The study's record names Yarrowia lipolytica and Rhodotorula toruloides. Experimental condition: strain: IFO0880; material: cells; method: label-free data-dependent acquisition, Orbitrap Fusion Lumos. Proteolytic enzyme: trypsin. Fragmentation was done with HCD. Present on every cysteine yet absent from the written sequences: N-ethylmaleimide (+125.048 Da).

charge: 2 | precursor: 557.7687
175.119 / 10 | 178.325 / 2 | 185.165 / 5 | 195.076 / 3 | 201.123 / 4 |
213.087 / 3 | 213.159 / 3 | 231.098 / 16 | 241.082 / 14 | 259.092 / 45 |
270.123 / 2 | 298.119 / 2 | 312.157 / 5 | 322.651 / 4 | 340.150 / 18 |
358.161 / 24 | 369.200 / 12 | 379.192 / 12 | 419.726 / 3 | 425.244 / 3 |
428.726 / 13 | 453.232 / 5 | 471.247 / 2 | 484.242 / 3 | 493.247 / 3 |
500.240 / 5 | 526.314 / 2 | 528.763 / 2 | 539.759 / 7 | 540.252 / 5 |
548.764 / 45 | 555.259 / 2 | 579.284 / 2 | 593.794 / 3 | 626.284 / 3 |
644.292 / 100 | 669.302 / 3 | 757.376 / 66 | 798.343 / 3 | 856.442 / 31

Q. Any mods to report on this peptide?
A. No, none.

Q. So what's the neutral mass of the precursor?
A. Neutral mass: 1113.523 Da; formula: (m/z − 1.00728) × 2.

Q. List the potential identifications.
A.
#1 EEVLSGMGHR | 99%

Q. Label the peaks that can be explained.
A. y1 175.119 | internal-VL-CO 185.165 | internal-LS 201.123 | internal-VL 213.159 | a2 231.098 | b2-H2O 241.082 | b2 259.092 | y6(2+) 322.651 | b3-H2O 340.150 | b3 358.161 | y3 369.200 | y7(2+) 379.192 | y8(2+) 428.726 | b4-H2O 453.232 | b4 471.247 | y9-H2O(2+) 484.242 | y9(2+) 493.247 | y4 500.240 | precursor-H2O(2+) 548.764 | y6-H2O 626.284 | y6 644.292 | y7 757.376 | y8 856.442

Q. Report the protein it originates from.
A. Citrate synthase (Rt10032_c07g3322, A0A511KHA7, Rhodotorula toruloides), residues 327 to 336; the same sequence is also encoded elsewhere (other genes: 2).